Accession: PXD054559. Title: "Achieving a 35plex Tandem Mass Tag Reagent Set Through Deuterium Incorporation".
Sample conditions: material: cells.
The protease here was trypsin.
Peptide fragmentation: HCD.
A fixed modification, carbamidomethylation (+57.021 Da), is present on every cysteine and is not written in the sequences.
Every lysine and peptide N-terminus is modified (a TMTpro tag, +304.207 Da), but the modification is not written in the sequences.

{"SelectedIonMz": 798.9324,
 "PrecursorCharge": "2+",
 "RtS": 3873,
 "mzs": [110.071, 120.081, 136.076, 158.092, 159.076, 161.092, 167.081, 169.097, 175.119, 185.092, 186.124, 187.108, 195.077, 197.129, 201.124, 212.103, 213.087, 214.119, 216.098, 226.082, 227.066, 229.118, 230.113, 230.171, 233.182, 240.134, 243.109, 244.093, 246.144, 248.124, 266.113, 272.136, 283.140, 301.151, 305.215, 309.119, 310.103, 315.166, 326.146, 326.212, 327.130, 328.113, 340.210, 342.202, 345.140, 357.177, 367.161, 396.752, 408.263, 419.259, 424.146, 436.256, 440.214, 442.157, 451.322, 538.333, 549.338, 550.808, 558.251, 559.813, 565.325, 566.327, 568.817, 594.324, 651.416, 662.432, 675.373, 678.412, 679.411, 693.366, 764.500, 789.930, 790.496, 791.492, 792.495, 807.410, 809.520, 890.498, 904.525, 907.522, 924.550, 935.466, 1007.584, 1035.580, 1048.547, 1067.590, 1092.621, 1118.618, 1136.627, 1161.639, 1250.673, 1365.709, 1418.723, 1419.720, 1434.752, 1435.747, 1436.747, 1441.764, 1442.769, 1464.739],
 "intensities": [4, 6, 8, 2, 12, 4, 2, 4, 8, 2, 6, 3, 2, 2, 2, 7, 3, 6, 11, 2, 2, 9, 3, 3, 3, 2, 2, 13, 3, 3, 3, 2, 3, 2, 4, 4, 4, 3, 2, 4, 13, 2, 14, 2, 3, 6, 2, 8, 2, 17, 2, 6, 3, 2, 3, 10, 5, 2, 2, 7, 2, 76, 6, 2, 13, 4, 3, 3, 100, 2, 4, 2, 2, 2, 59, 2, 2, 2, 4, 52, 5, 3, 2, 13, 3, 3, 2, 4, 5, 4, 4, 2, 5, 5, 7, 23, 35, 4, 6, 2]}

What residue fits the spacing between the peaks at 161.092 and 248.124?
The two peaks differ by 87.032; this matches serine (S), residue mass 87.032.

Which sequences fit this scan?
{"NFILDQTNVSAA": "99%"}

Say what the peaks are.
679.41 is b_3 | 566.33 is b_2 | 792.50 is b_4 | 907.52 is b_5 | 419.26 is b_1 | 651.42 is a_3 | 1035.58 is b_6 | 244.09 is int. DQ | 327.13 is int. DQT-18 | 159.08 is int. SA | 216.10 is int. TN | 538.33 is a_2 | 229.12 is int. LD | 214.12 is int. NV | 186.12 is int. NV-28 | 120.08 is immonium F | 357.18 is int. LDQ | 1136.63 is b_7 | 161.09 is y_2 | 1250.67 is b_8 | 1118.62 is b_7-18 | 169.10 is int. VS-18 | 305.22 is cleaved tag | 764.50 is a_4 | 283.14 is int. NVS-18 | 230.11 is y_3-18 | 187.11 is int. VS | 315.17 is int. TNV | 248.12 is y_3 | 345.14 is int. DQT | 1007.58 is a_6 | 342.20 is int. ILD | 789.93 is p-18^2 | 301.15 is int. NVS | 201.12 is int. LD-28 | 890.50 is b_5-17

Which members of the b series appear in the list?
b1, b2, b3, b4, b5, b6, b7 and b8.

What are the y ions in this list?
y2 and y3.

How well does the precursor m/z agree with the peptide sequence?
Since the calculated m/z is 798.9313, the error works out to +1.4 ppm.